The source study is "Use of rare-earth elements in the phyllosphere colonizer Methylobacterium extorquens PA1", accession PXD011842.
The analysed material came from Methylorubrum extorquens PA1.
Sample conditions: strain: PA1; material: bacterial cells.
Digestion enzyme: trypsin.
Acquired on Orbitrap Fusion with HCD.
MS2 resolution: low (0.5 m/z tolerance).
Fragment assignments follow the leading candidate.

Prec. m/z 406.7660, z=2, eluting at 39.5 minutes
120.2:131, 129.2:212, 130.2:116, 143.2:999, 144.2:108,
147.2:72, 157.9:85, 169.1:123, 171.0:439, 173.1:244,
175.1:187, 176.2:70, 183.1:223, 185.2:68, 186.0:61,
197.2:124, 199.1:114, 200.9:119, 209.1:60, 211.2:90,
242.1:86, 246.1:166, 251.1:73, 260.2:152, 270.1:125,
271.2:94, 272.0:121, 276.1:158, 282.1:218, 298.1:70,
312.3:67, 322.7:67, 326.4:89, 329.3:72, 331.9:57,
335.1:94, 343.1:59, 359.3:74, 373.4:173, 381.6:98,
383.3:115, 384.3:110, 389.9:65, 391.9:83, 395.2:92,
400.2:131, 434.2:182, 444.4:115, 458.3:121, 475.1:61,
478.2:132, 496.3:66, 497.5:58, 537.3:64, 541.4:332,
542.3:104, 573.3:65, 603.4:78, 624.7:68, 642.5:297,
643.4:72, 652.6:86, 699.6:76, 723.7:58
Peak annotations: 143.2 (a2), 147.2 (y1), 171.0 (b2), 242.1 (y2-H2O), 260.2 (y2), 272.0 (b3), 373.4 (y3), 444.4 (y4), 541.4 (y5), 542.3 (y5 isotope), 642.5 (y6), 643.4 (y6 isotope)
Plausible peptides:
* AVTPALLK | very strong, 99%
Molecular formula: C38H69N9O10
Monoisotopic mass: 811.5167 Da
Mass error: +0.9 ppm
Observed mass: 811.517 Da